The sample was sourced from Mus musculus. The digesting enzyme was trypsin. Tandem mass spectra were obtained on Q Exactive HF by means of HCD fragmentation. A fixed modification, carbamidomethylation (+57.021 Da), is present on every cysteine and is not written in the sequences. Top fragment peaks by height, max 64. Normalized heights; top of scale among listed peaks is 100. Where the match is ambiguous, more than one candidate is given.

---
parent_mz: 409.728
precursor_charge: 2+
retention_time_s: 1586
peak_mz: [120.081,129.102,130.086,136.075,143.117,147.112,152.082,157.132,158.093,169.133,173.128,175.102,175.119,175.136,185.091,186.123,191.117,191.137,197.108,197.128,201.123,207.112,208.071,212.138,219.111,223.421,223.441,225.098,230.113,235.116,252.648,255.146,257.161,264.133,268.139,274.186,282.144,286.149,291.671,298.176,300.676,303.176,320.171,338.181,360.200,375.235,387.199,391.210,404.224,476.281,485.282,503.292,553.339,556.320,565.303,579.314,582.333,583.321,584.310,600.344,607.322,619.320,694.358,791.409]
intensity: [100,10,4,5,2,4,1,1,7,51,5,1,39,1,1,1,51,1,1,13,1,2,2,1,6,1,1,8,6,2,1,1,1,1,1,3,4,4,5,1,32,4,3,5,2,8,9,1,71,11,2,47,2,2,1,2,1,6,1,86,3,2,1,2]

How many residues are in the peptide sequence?
Number of residues: 7.

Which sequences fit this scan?
1. AFPVTQR | 99%

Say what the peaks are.
Imm-F 120.08; y1-NH3 158.09; int. PV-CO 169.13; int. VT-CO 173.13; y1 175.12; a2 191.12; int. PV 197.13; int. VT 201.12; b2 219.11; int. TQ 230.11; y2-NH3 286.15; y5-H2O 2+ 291.67; int. PVT 298.18; y5 2+ 300.68; y2 303.18; y3-NH3 387.20; y3 404.22; y4-H2O 485.28; y4 503.29; y5-H2O 582.33; y5-NH3 583.32; y5 600.34

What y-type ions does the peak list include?
y1, y2, y3, y4 and y5.

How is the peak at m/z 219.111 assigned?
The ion b2 accounts for m/z 219.111: the first 2 residues (AF), charge 1+.

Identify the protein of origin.
PNMA family member 6E (Pnma6e, A0A140LIU8), residues 696 to 702.

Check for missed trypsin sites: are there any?
Missed sites: 0.